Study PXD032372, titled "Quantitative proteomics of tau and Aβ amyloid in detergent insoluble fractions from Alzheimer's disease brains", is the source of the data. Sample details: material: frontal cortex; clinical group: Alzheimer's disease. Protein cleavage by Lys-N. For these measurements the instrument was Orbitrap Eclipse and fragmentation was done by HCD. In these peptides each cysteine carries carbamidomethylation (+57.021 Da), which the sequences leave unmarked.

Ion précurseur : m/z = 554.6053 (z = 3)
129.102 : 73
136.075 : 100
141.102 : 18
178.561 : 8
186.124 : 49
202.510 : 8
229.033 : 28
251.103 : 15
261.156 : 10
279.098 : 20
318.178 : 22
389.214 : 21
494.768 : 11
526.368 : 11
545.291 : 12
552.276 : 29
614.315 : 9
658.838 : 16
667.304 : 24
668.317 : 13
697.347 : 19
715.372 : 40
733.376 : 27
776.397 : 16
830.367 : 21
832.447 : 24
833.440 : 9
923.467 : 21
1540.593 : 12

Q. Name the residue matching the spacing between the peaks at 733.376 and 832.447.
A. Delta = 99.071; match: valine (V) (residue mass 99.068).

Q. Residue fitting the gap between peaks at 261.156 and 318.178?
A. Gap of 57.022 observed, consistent with residue mass 57.021 for glycine (G).

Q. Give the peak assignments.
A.
y2+ +KN 261.156
y3+ +G 318.178
y4+ +A 389.214
y5+ +Y 552.276
y6+ +D 667.304
y7+ +Y 830.367
b5+ 545.291
b7+ +ST 733.376
b8+ +V 832.447
b6-H2O+ 614.315
int GK 186.124
int YD-CO 251.103
int YD 279.098
immonium Y 136.075

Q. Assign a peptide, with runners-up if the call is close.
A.
1) KLTSDSTVYDYAGKN: confident, 99%

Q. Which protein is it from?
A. Cytochrome c oxidase subunit 7A2-like, mitochondrial (COX7A2L, O14548), residues 44 to 58.